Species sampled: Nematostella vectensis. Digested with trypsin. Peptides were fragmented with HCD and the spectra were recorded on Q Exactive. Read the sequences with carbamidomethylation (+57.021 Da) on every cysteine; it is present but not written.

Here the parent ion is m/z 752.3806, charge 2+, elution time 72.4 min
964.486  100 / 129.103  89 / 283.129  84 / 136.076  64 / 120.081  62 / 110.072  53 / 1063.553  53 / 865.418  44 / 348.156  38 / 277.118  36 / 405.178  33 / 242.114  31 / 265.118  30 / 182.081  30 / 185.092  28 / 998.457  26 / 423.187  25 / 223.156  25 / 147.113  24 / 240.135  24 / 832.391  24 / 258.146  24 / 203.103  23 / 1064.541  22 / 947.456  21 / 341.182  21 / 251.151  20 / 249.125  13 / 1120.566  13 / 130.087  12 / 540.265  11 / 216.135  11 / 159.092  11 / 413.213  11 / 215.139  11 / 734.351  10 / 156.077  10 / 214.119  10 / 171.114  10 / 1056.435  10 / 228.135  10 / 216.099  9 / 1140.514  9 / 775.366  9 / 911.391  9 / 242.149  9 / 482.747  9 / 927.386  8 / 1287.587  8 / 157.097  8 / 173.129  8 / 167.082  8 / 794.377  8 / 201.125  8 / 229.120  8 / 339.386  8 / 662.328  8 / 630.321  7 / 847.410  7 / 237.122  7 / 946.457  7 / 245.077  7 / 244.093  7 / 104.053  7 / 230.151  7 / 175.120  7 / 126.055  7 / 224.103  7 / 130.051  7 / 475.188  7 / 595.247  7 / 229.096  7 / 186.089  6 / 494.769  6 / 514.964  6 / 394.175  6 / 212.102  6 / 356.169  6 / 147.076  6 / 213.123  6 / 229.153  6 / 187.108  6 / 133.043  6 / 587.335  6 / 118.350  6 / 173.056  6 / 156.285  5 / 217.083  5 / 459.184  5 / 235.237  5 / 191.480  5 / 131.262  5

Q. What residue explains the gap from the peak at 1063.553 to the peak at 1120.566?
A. Between the peaks lies a gap of 57.013, matching glycine (G), for which the residue mass is 57.021.

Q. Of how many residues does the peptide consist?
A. The peptide has 14 residues.

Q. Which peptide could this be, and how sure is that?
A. LLDHNNSAVVGTTY
Certainty: 99%

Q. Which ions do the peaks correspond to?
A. 110.07 is H immonium | 136.08 is Y immonium | 182.08 is y1 | 240.14 is internal-SAV-H2O | 258.15 is internal-SAV | 265.12 is y2-H2O | 283.13 is y2 | 423.19 is y4-H2O | 482.75 is b9 2+ | 540.27 is y5 | 794.38 is b7 | 847.41 is b8-H2O | 865.42 is b8 | 947.46 is b9-NH3 | 964.49 is b9 | 1063.55 is b10 | 1120.57 is b11

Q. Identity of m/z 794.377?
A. m/z 794.377 is due to b7, that is, the first 7 residues (LLDHNNS), charge 1+.

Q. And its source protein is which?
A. Caprin-1 dimerization domain-containing protein (NEMVEDRAFT_v1g245801, A7SK30), residues 199 to 212.

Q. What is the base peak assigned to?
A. m/z 964.486 represents b9, namely the first 9 residues (LLDHNNSAV), charge 1+.

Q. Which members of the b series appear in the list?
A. b7, b8, b9, b10 and b11.